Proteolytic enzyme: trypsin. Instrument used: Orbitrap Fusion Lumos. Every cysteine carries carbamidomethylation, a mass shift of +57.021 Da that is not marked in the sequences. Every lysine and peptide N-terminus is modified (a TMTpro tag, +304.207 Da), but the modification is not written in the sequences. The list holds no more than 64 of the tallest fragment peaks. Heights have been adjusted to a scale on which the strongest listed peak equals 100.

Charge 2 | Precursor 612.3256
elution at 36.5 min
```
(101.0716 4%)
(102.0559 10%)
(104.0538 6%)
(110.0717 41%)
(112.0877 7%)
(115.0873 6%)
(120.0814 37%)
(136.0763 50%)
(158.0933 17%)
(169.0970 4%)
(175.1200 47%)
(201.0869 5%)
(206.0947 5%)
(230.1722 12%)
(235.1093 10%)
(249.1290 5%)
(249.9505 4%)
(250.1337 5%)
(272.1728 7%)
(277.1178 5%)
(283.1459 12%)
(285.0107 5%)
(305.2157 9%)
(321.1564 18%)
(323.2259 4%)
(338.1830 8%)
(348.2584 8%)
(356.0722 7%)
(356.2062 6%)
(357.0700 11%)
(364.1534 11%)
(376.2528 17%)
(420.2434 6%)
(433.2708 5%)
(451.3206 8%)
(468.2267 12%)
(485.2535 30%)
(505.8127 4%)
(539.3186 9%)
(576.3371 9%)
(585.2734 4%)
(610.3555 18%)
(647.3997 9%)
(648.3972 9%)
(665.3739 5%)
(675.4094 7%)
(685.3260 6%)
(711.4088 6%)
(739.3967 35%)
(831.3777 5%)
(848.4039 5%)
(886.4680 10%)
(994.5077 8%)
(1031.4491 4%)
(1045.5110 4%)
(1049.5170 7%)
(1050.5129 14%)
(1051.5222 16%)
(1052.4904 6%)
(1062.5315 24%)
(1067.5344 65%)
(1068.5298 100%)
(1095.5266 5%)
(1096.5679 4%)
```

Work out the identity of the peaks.
175.12 is y1, 338.18 is y2, 485.25 is y3, 685.33 is y5, 848.40 is y6, 376.25 is b1, 539.32 is b2, 610.36 is b3, 739.40 is b4, 886.47 is b5, 1049.52 is b6, 158.09 is y1-NH3, 321.16 is y2-NH3, 468.23 is y3-NH3, 831.38 is y6-NH3, 348.26 is a1, 711.41 is a4, 364.15 is internal YAE, 102.06 is Imm-E, 112.09 is Imm-R-NH3, 120.08 is Imm-F, 136.08 is Imm-Y, 305.22 is tag ion

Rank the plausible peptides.
1) AYAEFYR [0.99]

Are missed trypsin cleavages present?
The peptide contains none.